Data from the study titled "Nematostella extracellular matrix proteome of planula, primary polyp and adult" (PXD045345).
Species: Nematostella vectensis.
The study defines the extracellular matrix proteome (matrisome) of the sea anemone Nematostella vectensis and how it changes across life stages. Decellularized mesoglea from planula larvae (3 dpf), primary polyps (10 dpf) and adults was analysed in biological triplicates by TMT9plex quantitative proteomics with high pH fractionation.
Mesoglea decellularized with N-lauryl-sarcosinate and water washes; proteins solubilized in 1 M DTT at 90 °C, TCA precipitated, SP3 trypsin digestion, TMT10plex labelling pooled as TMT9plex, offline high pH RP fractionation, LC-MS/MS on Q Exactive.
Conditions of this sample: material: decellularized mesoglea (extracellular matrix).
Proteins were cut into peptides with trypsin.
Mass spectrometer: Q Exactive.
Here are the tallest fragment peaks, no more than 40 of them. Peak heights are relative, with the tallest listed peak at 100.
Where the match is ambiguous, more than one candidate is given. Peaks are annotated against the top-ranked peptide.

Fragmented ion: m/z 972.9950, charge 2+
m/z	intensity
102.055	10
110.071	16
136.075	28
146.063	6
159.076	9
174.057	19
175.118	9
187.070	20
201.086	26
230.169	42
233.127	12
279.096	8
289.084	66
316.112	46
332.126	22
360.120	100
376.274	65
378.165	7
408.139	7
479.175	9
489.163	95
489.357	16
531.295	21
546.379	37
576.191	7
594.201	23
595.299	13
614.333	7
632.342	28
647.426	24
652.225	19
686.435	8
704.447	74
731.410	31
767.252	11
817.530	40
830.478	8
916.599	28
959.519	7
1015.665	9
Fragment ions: 376.274 [y1 +K[TMT6plex]], 489.357 [y2 +L], 546.379 [y3 +G], 647.426 [y4 +T], 704.447 [y5 +G], 817.530 [y6 +L], 916.599 [y7 +V], 1015.665 [y8 +V], 174.057 [b1 +[Acetyl]-M], 289.084 [b2 +D], 360.120 [b3 +A], 489.163 [b4 +E], 652.225 [b5 +Y], 767.252 [b6 +D], 686.435 [y5-H2O], 146.063 [a1], 332.126 [a3], 159.076 [GT internal], 187.070 [DA internal], 201.086 [AE internal], 279.096 [YD internal], 316.112 [DAE internal], 378.165 [DYV internal], 408.139 [EYD internal], 479.175 [DAEY internal], 102.055 [immonium E], 136.075 [immonium Y], 230.169 [whole tag]
Proposed sequence: [Acetyl]-MDAEYDYVVLGTGLK[TMT6plex] 99%
PTMs: acetylation on the N-terminus and a TMT 6/10/11-plex tag on K15
Calculated monoisotopic mass: 1943.9753 Da
Residues whose order the peaks leave open: none